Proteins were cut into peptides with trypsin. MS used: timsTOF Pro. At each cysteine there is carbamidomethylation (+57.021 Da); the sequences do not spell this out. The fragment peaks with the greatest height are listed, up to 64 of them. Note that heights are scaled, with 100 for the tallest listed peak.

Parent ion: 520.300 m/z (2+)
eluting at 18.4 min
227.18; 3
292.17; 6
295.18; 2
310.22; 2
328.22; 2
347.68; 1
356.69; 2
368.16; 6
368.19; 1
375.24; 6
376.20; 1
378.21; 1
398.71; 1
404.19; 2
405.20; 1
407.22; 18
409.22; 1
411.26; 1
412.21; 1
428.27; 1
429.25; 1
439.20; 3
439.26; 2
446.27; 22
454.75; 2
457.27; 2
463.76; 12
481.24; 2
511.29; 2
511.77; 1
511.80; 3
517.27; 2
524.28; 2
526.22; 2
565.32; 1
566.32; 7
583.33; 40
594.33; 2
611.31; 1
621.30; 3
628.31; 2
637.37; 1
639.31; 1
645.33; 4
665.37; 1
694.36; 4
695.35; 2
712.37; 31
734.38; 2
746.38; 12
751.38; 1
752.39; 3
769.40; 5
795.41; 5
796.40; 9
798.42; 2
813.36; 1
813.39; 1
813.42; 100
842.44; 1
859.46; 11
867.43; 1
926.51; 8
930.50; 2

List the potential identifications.
LITEHASLR
Confidence in the match: high, 99%

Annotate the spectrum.
227.18 [b2]; 292.17 [y5²⁺]; 310.22 [b3-H2O]; 328.22 [b3]; 347.68 [y6-H2O²⁺]; 356.69 [y6²⁺]; 368.16 [int. TEH]; 375.24 [y3]; 407.22 [y7²⁺]; 409.22 [int. HASL]; 428.27 [y4-H2O]; 429.25 [y4-NH3]; 439.20 [int. TEHA]; 439.26 [b4-H2O]; 446.27 [y4]; 454.75 [y8-H2O²⁺]; 457.27 [b4]; 463.76 [y8²⁺]; 511.29 [p-H2O²⁺]; 511.80 [p-H2O²⁺ isotope]; 565.32 [y5-H2O]; 583.33 [y5]; 594.33 [b5]; 637.37 [a6]; 665.37 [b6]; 694.36 [y6-H2O]; 695.35 [y6-NH3]; 712.37 [y6]; 734.38 [b7-H2O]; 752.39 [b7]; 795.41 [y7-H2O]; 796.40 [y7-NH3]; 813.42 [y7]; 926.51 [y8]

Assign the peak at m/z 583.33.
Identity of m/z 583.33: y5 - the last 5 residues (HASLR), charge 1+.

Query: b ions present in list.
b2, b3, b4, b5, b6 and b7.

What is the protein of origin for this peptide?
Isocitrate dehydrogenase [NAD] subunit, mitochondrial (EDS130_LOCUS1304, A0A813VUV7, Adineta ricciae), residues 184 to 192; number of other genes with the same peptide: 7.